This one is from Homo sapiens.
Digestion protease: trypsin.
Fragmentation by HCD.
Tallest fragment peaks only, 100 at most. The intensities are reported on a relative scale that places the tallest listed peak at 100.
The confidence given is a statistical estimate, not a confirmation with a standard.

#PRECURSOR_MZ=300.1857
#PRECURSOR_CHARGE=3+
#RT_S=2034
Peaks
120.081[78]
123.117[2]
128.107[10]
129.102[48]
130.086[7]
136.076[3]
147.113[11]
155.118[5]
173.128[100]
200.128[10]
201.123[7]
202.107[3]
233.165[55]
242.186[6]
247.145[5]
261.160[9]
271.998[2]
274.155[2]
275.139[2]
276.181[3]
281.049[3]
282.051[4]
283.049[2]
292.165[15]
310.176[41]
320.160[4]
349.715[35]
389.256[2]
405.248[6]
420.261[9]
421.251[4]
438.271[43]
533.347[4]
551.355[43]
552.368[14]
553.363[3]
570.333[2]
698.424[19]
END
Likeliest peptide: SIFIKYK (99%)
Modified residues: none; Theoretical neutral mass: 897.5324 Da; Explained intensity: 87%; Cleavages seen: 5 of 6; From protein: Proteasome assembly chaperone 2 (PSMG2, Q969U7); Location: 92-98; Observed mass: 897.535 Da; Stretches of unproven order: S1-I2
Peak identities: 147.11 is y(1); 310.18 is y(2); 438.27 is y(3); 551.36 is y(4); 276.18 is y(4)^2+; 698.42 is y(5); 349.72 is y(5)^2+; 201.12 is b(2); 129.10 is y(1)-H2O; 130.09 is y(1)-NH3; 292.17 is y(2)-H2O; 420.26 is y(3)-H2O; 533.35 is y(4)-H2O; 173.13 is a(2); 233.17 is int(IF-CO); 242.19 is int(IK); 261.16 is int(IF); 389.26 is int(FIK); 405.25 is int(IKY); 120.08 is F immonium; 136.08 is Y immonium